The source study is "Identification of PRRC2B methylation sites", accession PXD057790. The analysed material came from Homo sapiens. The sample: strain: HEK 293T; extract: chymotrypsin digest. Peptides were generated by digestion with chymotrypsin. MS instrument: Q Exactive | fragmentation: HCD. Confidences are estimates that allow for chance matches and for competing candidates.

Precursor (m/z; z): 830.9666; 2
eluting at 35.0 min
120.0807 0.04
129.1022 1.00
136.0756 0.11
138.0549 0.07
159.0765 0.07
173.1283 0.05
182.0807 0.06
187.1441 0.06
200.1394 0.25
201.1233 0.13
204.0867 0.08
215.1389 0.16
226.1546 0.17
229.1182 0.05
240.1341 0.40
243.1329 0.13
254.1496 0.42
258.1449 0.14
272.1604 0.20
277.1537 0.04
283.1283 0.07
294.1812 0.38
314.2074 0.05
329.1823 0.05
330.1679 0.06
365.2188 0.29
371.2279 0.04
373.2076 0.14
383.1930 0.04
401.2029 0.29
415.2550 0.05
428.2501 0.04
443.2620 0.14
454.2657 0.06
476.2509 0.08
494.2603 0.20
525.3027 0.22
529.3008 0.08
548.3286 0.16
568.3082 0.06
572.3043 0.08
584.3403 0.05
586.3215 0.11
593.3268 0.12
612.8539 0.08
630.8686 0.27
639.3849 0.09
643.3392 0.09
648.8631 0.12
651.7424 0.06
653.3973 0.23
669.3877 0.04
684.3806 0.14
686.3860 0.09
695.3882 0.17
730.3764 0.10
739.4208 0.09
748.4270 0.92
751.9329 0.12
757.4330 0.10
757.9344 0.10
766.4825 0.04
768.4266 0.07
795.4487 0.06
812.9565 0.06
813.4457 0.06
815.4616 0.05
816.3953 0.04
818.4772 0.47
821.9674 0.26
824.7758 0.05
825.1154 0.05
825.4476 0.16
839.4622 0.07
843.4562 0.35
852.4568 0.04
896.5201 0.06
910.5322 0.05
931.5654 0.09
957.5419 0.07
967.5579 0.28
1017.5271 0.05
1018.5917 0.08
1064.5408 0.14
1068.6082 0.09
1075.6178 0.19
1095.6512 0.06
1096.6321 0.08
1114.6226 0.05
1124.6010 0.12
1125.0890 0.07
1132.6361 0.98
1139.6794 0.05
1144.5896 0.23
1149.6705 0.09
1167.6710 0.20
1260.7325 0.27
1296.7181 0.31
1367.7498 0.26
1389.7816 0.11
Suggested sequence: ASIEKGGSLPKVEAKF (99%)
Modifications: none
Monoisotopic mass: 1659.9196 Da
Error: -0.6 ppm
Explained intensity: 73%
Protein's organism: Homo sapiens
Precursor neutral mass: 1659.919 Da
Stretches of unproven order: P10-K11
Fragment matches:
294.1812: y2
365.2188: y3
494.2603: y4
593.3268: y5
818.4772: y7
931.5654: y8
1018.5917: y9
1075.6178: y10
1132.6361: y11
1260.7325: y12
630.8686: y12^2
1389.7816: y13
695.3882: y13^2
751.9329: y14^2
795.4487: y15^2
159.0765: b2
272.1604: b3
401.2029: b4
529.3008: b5
586.3215: b6
643.3392: b7
730.3764: b8
843.4562: b9
1068.6082: b11
1167.6710: b12
584.3403: b12^2
1296.7181: b13
648.8631: b13^2
1367.7498: b14
684.3806: b14^2
748.4270: b15^2
277.1537: y2-NH3
476.2509: y4-H2O
1114.6226: y11-H2O
686.3860: y13-H2O^2
254.1496: b3-H2O
383.1930: b4-H2O
568.3082: b6-H2O
825.4476: b9-H2O
1149.6705: b12-H2O
739.4208: b15-H2O^2
373.2076: a4
815.4616: a9
1139.6794: a12
821.9674: precursor-H2O^2
173.1283: SI-CO internal
200.1394: AK internal
201.1233: SI internal
215.1389: IE-CO internal
226.1546: PK internal
229.1182: VE internal
240.1341: EK-H2O internal
243.1329: IE internal
258.1449: EK internal
329.1823: EAK internal
330.1679: SIE internal
371.2279: IEK internal
428.2501: IEKG internal
454.2657: PKVE internal
525.3027: PKVEA internal
653.3973: PKVEAK internal
120.0807: imm. F